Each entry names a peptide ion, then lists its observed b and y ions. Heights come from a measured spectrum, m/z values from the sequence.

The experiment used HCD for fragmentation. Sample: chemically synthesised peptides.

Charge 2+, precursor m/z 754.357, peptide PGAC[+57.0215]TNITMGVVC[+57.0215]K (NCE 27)
307.143=100[y2] 794.390=45[y7] 406.212=42[y3] 226.119=33[b3]
714.324=27[b7] 155.081=27[b2] 562.302=26[y5] 386.149=25[b4]
1102.502=18[b11] 147.113=16[y1] 693.342=15[y6] 1122.565=12[y10]
1021.517=11[y9] 505.280=10[y4] 601.240=10[b6] 907.474=10[y8]
487.197=9[b5] 1201.570=8[b12] 815.372=7[b8] 1003.434=6[b10]
1282.595=5[y11] 946.412=5[b9]

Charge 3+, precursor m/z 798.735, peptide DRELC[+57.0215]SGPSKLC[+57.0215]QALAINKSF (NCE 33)
818.346=100[b7] 381.213=68[y3] 622.309=65[b11²⁺] 1002.431=56[b9]
514.262=56[b4] 801.872=52[b14²⁺] 674.293=51[b5] 253.118=49[y2]
761.325=48[b6] 893.932=46[b16²⁺] 495.256=34[y4] 166.086=31[y1]
858.414=29[b15²⁺] 702.324=29[b12²⁺] 766.353=28[b13²⁺] 401.178=26[b3]
1130.526=25[b10] 1007.496=21[b18²⁺] 679.377=19[y6] 272.135=16[b2]
950.474=16[b17²⁺] 1243.610=11[b11] 863.499=7[y8] 565.767=6[b10²⁺]
409.677=5[b7²⁺] 915.399=5[b8] 1151.588=5[y10] 381.166=3[b6²⁺]
991.557=3[y9]

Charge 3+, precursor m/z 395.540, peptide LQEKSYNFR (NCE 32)
686.326=100[y5] 599.294=50[y4] 436.230=38[y3] 175.119=31[y1]
814.421=23[y6] 407.714=19[y6²⁺] 322.187=18[y2] 242.150=9[b2]
472.235=5[y7²⁺] 943.463=3[y7] 586.320=2[b5]

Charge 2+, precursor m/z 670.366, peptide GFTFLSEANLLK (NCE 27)
774.436=100[y7] 887.520=71[y8] 1034.588=35[y9] 306.145=27[b3]
687.404=18[y6] 1135.636=17[y10] 205.097=15[b2] 558.361=12[y5]
453.213=8[b4] 487.324=7[y4] 147.113=7[y1] 566.297=7[b5]
568.322=7[y10²⁺] 260.197=6[y2] 517.798=4[y9²⁺] 373.281=4[y3]
653.329=3[b6] 444.263=2[y8²⁺] 1080.536=2[b10] 1193.620=1[b11]
853.409=1[b8] 782.372=1[b7] 641.856=1[y11²⁺] 967.452=1[b9]

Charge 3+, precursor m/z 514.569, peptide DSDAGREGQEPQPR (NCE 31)
670.321=100[y12²⁺] 612.808=66[y11²⁺] 497.283=55[y4] 577.289=49[y10²⁺]
203.066=19[b2] 249.145=17[y4²⁺] 272.172=11[y2] 318.093=10[b3]
713.837=9[y13²⁺] 626.326=9[y5] 916.375=6[b9] 684.295=5[b13²⁺]
1045.418=4[b10] 400.230=3[y3] 175.119=3[y1] 548.778=2[y9²⁺]
788.317=2[b8] 389.130=2[b4] 811.406=2[y7] 523.213=2[b10²⁺]
458.691=1[b9²⁺] 754.384=1[y6] 394.662=1[b8²⁺] 635.768=1[b12²⁺]

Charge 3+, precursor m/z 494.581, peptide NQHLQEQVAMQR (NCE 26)
505.255=100[y4] 604.324=48[y5] 434.218=33[y3] 878.411=23[b7]
439.709=22[b7²⁺] 750.353=19[b6] 621.310=19[b5] 375.680=18[b6²⁺]
732.382=12[y6] 303.178=12[y2] 489.244=9[b8²⁺] 861.425=9[y7]
493.252=9[b4] 175.119=7[y1] 380.168=7[b3] 311.159=7[b5²⁺]
253.131=6[y4²⁺] 302.665=4[y5²⁺]

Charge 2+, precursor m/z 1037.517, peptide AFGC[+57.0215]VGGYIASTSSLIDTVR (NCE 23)
1149.611=100[y11] 1078.574=62[y10] 1262.695=54[y12] 925.424=47[b9]
1539.801=40[y15] 490.262=37[y4] 812.340=37[b8] 996.461=31[b10]
991.542=29[y9] 890.494=27[y8] 535.233=24[b5] 603.346=22[y5]
928.465=17[y18²⁺] 436.165=15[b4] 1083.493=15[b11] 175.119=15[y1]
803.462=14[y7] 1425.758=12[y13] 899.954=11[y17²⁺] 1482.780=11[y14]
716.430=11[y6] 649.276=11[b7] 375.235=10[y3] 592.255=9[b6]
1001.999=8[y19²⁺] 1638.870=7[y16] 1584.773=7[b16] 1184.541=3[b12]
274.187=3[y2] 1471.689=2[b15] 819.938=2[y16²⁺] 219.113=2[b2]

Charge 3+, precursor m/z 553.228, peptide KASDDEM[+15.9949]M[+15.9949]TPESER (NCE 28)
617.289=100[y5] 309.148=31[y5²⁺] 397.155=18[b7²⁺] 470.673=14[b8²⁺]
793.303=14[b7] 521.197=13[b9²⁺] 718.337=12[y6] 646.268=11[b6]
391.194=9[y3] 865.372=8[y7] 517.225=7[b5] 940.339=6[b8]
1041.386=6[b9] 175.119=5[y1] 359.672=3[y6²⁺] 402.198=3[b4]
200.139=2[b2]

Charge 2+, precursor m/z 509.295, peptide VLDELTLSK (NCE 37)
805.430=100[y7] 234.145=56[y2] 448.277=49[y4] 347.229=43[y3]
213.160=32[b2] 918.514=32[y8] 561.361=27[y5] 690.403=26[y6]
147.113=13[y1] 328.187=8[b3] 457.229=1[b4]

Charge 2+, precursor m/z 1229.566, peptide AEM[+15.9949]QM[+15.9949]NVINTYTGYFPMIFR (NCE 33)
663.365=100[y5] 1509.719=56[y12] 810.433=51[y6] 1131.566=44[y9]
1030.518=38[y8] 1622.804=38[y13] 1294.629=34[y10] 836.328=32[b7]
322.187=29[y2] 1395.677=27[y11] 175.119=17[y1] 476.181=14[b4]
623.216=14[b5] 973.496=13[y7] 348.122=12[b3] 737.259=12[b6]
949.412=10[b8] 435.271=9[y3] 566.312=4[y4] 1721.872=4[y14]
201.087=2[b2]